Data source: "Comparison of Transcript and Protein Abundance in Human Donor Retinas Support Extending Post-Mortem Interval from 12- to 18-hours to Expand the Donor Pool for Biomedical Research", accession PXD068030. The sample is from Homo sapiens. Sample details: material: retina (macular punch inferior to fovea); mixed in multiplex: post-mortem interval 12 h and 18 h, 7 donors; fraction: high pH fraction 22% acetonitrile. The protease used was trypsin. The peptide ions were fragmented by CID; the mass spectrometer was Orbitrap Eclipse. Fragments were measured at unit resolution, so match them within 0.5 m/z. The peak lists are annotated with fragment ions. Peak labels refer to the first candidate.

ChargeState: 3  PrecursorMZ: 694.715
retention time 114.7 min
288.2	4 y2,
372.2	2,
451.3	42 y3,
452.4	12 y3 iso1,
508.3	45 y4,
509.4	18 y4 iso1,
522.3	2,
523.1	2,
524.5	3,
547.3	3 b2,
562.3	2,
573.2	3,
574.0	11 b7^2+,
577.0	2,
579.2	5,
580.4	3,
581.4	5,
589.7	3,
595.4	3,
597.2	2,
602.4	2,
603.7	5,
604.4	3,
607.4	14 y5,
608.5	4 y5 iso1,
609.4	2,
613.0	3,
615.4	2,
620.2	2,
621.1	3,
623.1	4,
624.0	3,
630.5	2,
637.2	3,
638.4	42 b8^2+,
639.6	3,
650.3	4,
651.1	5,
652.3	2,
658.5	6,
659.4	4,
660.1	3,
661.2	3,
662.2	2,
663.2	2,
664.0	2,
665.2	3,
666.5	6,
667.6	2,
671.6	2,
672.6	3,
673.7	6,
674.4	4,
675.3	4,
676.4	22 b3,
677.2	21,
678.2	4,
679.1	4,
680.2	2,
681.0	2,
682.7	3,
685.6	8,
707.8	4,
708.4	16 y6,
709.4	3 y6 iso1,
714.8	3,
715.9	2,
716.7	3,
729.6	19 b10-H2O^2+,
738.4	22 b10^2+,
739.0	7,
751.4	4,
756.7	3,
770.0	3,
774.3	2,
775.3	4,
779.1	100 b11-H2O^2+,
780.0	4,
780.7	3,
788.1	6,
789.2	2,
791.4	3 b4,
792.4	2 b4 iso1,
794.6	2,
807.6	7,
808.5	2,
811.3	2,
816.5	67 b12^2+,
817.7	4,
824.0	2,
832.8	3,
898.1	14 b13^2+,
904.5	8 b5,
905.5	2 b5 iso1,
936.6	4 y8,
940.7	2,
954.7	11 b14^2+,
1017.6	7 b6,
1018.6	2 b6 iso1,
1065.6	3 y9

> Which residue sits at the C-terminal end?
R (arginine).

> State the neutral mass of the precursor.
2081.123 Da, where the mass equals 3 times (m/z − 1.00728).

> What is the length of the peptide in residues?
15 amino acid residues.

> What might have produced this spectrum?
(+304.21)-EIEDIIEEVTVGYIR
Assignment confidence: 99%
Next best: none in contention